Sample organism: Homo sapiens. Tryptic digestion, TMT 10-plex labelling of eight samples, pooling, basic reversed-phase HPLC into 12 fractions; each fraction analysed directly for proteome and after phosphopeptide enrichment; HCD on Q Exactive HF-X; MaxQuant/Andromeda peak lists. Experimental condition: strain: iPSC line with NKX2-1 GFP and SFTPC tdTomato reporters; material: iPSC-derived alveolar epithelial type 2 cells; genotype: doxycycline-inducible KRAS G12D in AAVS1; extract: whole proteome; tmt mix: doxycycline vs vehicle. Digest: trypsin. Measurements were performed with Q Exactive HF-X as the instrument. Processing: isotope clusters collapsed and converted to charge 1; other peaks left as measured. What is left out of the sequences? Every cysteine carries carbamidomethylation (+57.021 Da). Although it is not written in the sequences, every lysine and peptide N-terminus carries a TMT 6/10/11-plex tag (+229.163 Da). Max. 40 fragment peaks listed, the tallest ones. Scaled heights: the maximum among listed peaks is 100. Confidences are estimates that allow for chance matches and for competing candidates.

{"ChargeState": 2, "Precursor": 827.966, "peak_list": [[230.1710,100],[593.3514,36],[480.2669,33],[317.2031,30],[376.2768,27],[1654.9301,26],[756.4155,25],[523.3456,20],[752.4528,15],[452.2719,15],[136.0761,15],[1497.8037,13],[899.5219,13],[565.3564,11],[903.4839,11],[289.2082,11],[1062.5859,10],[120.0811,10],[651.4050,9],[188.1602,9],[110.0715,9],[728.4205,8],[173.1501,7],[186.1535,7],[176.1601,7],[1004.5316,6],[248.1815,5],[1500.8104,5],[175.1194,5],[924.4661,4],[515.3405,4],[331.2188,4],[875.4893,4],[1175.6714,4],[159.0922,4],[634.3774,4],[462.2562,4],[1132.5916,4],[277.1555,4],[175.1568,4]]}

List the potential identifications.
SYLYFTQFK (0.99)

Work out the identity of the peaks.
120.0811 = Imm-F | 136.0761 = Imm-Y | 230.1710 = tag ion | 277.1555 = internal YL | 289.2082 = a1+ | 317.2031 = b1+ | 376.2768 = y1+ | 452.2719 = a2+ | 462.2562 = b2-H2O+ | 480.2669 = b2+ | 523.3456 = y2+ | 565.3564 = a3+ | 593.3514 = b3+ | 634.3774 = y3-NH3+ | 651.4050 = y3+ | 728.4205 = a4+ | 752.4528 = y4+ | 756.4155 = b4+ | 875.4893 = a5+ | 899.5219 = y5+ | 903.4839 = b5+ | 1004.5316 = b6+ | 1062.5859 = y6+ | 1132.5916 = b7+ | 1175.6714 = y7+ | 1654.9301 = prec+

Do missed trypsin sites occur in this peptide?
Missed cleavages: none.

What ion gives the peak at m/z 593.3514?
The peak at m/z 593.3514 is b3+: the first 3 residues (SYL), charge 1+.